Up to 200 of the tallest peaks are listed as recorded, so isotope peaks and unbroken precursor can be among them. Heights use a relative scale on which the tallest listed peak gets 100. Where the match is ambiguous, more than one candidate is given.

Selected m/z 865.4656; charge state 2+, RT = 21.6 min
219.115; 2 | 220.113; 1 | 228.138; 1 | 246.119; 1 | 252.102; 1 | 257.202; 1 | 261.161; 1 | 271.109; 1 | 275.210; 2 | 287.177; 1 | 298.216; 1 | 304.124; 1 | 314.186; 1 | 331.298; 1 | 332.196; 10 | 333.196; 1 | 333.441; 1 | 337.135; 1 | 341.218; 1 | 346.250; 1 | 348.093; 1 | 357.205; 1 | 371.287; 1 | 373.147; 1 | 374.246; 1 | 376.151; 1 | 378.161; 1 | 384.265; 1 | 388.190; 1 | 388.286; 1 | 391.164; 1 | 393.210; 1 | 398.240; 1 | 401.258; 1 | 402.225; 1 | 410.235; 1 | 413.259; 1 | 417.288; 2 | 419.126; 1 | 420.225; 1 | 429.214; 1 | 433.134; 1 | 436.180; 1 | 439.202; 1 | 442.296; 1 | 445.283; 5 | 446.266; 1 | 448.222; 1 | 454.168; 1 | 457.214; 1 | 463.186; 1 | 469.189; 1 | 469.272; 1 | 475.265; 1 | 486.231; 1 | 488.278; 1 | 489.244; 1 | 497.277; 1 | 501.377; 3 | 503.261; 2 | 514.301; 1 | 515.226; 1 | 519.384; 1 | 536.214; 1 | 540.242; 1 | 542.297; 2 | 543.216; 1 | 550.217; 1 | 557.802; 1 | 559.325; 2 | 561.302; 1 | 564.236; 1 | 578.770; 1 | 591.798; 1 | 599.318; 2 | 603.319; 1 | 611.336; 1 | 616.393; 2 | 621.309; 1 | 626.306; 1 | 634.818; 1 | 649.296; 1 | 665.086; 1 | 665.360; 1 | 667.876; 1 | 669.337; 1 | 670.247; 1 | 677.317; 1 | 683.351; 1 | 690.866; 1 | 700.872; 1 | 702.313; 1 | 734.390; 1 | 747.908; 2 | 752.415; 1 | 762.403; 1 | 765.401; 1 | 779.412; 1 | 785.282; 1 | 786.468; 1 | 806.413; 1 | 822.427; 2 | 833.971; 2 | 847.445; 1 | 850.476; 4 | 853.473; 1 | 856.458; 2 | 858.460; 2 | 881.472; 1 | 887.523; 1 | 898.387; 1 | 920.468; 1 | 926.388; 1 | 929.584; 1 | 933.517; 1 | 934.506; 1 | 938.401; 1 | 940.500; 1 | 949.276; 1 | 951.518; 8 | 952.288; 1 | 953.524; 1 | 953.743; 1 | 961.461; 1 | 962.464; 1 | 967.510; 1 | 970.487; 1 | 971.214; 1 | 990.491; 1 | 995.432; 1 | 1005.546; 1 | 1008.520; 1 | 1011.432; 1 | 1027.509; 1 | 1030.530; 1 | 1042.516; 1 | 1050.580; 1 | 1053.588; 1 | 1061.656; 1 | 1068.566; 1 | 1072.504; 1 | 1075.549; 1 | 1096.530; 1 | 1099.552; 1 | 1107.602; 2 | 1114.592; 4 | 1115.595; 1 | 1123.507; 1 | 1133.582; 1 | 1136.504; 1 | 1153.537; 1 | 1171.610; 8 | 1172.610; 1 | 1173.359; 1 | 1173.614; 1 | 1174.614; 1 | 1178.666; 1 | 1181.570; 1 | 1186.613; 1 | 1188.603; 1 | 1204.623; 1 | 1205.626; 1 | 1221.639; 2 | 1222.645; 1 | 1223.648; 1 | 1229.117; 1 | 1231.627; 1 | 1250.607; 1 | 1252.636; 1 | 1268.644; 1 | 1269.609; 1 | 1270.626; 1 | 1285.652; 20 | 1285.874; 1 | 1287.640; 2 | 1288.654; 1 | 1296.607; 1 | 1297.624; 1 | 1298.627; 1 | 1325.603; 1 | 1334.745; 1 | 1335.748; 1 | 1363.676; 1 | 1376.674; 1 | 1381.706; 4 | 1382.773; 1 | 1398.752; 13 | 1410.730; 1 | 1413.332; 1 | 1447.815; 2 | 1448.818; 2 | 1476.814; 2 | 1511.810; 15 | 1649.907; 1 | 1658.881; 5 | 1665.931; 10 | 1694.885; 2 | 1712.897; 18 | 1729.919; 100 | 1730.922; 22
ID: AFLINGYTSM(ox)DLLKK (0.99)
PTMs: oxidation on M10
Formula: C79H128N18O23S
Cleavages seen: 13 of 14
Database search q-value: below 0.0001
Species: Mus musculus
Observed mass: 1728.917 Da
Residues whose order the peaks leave open: none
Fragment ions: p (1729.919) | p M+1 (1730.922) | y(11) (1285.652) | y(13) (1511.810) | y(12) (1398.752) | b(3) (332.196) | y(10) (1171.610) | y(8) (951.518) | y(14) (1658.881) | b(4) (445.283) | y(7) (850.476) | y(12)-NH3 (1381.706) | y(9) (1114.592) | y(4) (501.377) | a(4) (417.288) | y(13)-NH3++ (747.908) | y(5) (616.393) | b(2) (219.115) | y(2) (275.210) | p-H2O++ (856.458) | y(10)-CH4SO (1107.602) | b(5) (559.325) | b(5)-NH3 (542.297) | y(13)-CH4SO (1447.815) | y(13)-CH4SO M+1 (1448.818) | b(6)-NH3 (599.318) | b(3) M+1 (333.196) | y(8)-CH4SO (887.523) | y(9) M+1 (1115.595) | y(11)-NH3++ (634.818) | b(7) (779.412) | y(12)-H2O++ (690.866) | y(3) (388.286) | y(8)-H2O (933.517) | internal SM(ox)DL (463.186) | y(11)-NH3 (1268.644) | internal LIN (341.218) | internal FLI (374.246) | b(9) (967.510) | internal INGY (448.222) | y(12)-CH4SO M+1 (1335.748) | b(3)-H2O (314.186) | y(9)++ (557.802) | y(12)-CH4SO (1334.745) | y(10) M+1 (1172.610) | b(12)-NH3 (1325.603) | internal FL (261.161) | y(8)-NH3 (934.506) | internal LING (398.240) | b(10)-H2O (1096.530)

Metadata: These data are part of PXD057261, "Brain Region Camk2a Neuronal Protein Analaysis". Sampled organism(s): Mus musculus. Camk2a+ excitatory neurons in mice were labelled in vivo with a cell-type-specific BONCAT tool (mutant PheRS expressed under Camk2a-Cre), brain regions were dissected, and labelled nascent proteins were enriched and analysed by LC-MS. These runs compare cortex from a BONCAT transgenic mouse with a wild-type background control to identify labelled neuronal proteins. Brain tissue sonicated in urea/SDS lysis buffer, lipid and nucleic acid removal, pre-clearing, enrichment of azide-labelled proteins on DBCO agarose beads, digestion, desalting; nanoElute C18 25 cm, 32 min gradient, timsTOF Pro DDA-PASEF. Experimental condition: extract: BONCAT-labelled protein enrichment (DBCO beads). The enzyme used for digestion was trypsin. The experiment used timsTOF Pro as its mass spectrometer.